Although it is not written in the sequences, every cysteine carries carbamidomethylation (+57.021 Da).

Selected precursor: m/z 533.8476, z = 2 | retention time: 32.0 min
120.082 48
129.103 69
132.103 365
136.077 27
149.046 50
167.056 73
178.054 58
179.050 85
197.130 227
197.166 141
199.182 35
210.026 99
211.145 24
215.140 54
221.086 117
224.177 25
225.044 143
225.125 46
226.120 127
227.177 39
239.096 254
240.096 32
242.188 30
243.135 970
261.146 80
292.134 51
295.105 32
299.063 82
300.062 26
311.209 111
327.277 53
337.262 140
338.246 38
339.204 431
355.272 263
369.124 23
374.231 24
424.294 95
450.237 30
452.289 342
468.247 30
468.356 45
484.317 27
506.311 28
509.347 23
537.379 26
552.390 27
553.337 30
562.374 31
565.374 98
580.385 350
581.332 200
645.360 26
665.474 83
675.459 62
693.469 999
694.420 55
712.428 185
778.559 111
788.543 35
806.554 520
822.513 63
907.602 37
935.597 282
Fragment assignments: y1 132.10, y2 261.15, y3 374.23, y7 712.43, b2 242.19, b3 355.27, b5 509.35, b6 580.39, b7 693.47, b8 806.55, b9 935.60, y2-H2O 243.14, y7-H2O 694.42, b2-H2O 224.18, b3-H2O 337.26, b3-NH3 338.25, b6-H2O 562.37, b7-H2O 675.46, b8-H2O 788.54, a3 327.28, a6 552.39, a7 665.47, a8 778.56, a9 907.60, internal LL-CO 199.18, internal LP 211.15, internal PGA 226.12, internal LL 227.18, internal LPGA 339.20, internal PGALI 452.29, internal PGALIE 581.33
Likeliest peptide: KLLPGALIEL
Confidence: 0.99
Mass error: +0.8 ppm; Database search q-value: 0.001

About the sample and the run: The biological source of the sample is Candidatus Kuenenia stuttgartensis. Recorded for this sample: run type: fraction series; strain: CSTR1; material: cell extract; extract: size exclusion fraction F3 (0.5 mL); fraction: F3. Protein cleavage by trypsin. Precursors were fragmented using HCD; instrument: Orbitrap Fusion.